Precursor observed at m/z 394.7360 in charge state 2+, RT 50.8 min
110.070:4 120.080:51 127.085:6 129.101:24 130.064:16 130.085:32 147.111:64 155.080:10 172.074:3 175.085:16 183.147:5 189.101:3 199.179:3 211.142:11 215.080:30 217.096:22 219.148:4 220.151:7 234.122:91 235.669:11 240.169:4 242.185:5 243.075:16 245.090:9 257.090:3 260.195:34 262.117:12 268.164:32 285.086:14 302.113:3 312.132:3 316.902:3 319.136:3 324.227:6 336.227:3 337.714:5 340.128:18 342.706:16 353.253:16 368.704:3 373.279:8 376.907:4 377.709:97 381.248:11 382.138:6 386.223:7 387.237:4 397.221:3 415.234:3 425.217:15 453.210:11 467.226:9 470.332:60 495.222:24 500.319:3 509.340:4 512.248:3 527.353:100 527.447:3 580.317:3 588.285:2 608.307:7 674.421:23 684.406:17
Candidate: NFGPLIK (confidence 0.99)
Calculated monoisotopic mass: 787.4592 Da
Mass error: -2.3 ppm
Bonds covered: 6 of 6
Observed mass: 787.457 Da
Explained peaks: 147.111: y1+, 260.195: y2+, 373.279: y3+, 470.332: y4+, 235.669: y4++, 527.353: y5+, 674.421: y6+, 337.714: y6++, 262.117: b2+, 319.136: b3+, 129.101: y1-H2O+, 130.085: y1-NH3+, 242.185: y2-H2O+, 245.090: b2-NH3+, 302.113: b3-NH3+, 512.248: b5-NH3+, 234.122: a2+, 386.223: precursor-NH3++, 127.085: int GP-CO, 155.080: int GP, 183.147: int PL-CO, 211.142: int PL, 268.164: int GPL, 324.227: int PLI, 381.248: int GPLI, 415.234: int FGPL, 120.080: imm(F)

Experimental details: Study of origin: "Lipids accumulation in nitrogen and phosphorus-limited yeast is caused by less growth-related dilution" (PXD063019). Species listed for the study: Yarrowia lipolytica and Rhodotorula toruloides. Digested with trypsin. Tandem mass spectra were obtained by HCD.